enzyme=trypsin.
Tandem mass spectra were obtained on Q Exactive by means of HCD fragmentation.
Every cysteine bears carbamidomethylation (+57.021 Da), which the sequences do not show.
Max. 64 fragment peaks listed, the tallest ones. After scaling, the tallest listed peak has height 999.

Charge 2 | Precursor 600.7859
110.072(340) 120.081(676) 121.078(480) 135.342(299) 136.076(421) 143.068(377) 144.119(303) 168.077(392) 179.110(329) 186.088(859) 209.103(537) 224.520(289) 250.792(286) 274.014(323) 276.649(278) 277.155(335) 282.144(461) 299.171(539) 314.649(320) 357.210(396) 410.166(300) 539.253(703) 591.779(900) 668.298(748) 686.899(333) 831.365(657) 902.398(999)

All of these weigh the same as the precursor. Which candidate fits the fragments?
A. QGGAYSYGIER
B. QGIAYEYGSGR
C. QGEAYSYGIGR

Option B, QGIAYEYGSGR.

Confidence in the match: near certain
Peak identities: y5 (539.253), y6 +E (668.298), y7 +Y (831.365), y8 +A (902.398), b2 +QG (186.088), b3 +I (299.171), b2-H2O (168.077), b3-NH3 (282.144), parent-H2O++ (591.779), imm Y (136.076)